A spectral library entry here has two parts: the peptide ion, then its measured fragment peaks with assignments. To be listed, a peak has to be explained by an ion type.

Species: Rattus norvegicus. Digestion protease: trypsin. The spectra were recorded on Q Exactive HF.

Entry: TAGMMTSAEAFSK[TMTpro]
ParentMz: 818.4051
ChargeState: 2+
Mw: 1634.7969
peak_list:
  173.092: 16  # b2
  230.113: 67  # b3
  305.214: 35  # tag ion
  361.154: 19  # b4
  451.320: 87  # y1
  538.352: 78  # y2
  685.420: 100  # y3
  756.458: 76  # y4
  885.500: 51  # y5
  956.537: 36  # y6
  1043.570: 46  # y7
  1144.618: 47  # y8
  1275.660: 21  # y9
Probability: 99%

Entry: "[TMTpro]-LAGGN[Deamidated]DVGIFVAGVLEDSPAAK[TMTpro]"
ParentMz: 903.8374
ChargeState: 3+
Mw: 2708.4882
peak_list:
  120.081: 26  # Imm-F
  219.149: 3  # int. FV-CO
  228.134: 4  # int. VAG
  247.144: 3  # int. FV
  305.214: 12  # tag ion
  418.298: 7  # b1
  451.320: 64  # y1
  489.335: 4  # b2
  522.357: 100  # y2
  546.358: 3  # b3
  593.395: 5  # y3
  603.379: 4  # b4
  690.447: 41  # y4
  718.405: 5  # b5
  777.479: 15  # y5
  833.431: 21  # b6
  892.508: 11  # y6
  932.500: 16  # b7
  971.511: 4  # b8-H2O
  989.522: 62  # b8
  1021.548: 12  # y7
  1074.612: 7  # a9
  1084.595: 4  # b9-H2O
  1102.606: 59  # b9
  1134.635: 11  # y8
  1249.675: 29  # b10
  1290.726: 4  # y10
  1348.746: 6  # b11
  1476.801: 3  # b13
Probability: 99%

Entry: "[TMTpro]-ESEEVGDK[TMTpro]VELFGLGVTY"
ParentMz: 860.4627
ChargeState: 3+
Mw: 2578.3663
peak_list:
  120.081: 34  # Imm-F
  136.076: 17  # Imm-Y
  157.097: 5  # int. VG
  171.113: 5  # int. GL
  182.081: 13  # y1
  201.123: 9  # int. VT
  228.134: 5  # int. GLG
  229.118: 4  # int. EV
  258.145: 9  # int. GVT
  265.118: 5  # y2-H2O
  283.129: 29  # y2
  305.214: 16  # tag ion
  434.257: 15  # b1
  605.358: 12  # int. GDK[TMTpro]
  650.331: 9  # b3
  661.421: 5  # int. K[TMTpro]VE
  704.427: 7  # int. VGDK[TMTpro]
  779.374: 47  # b4
  878.442: 23  # b5
  1050.490: 16  # b7
  1464.781: 4  # b8-H2O
  1482.793: 71  # b8
  1553.868: 7  # a9
  1563.851: 4  # b9-H2O
  1581.861: 39  # b9
  1682.913: 12  # a10
  1692.895: 8  # b10-H2O
  1710.903: 100  # b10
  1795.994: 12  # a11
  1823.988: 65  # b11
  1943.062: 10  # a12
  1971.059: 24  # b12
  2010.066: 6  # b13-H2O
Probability: 99%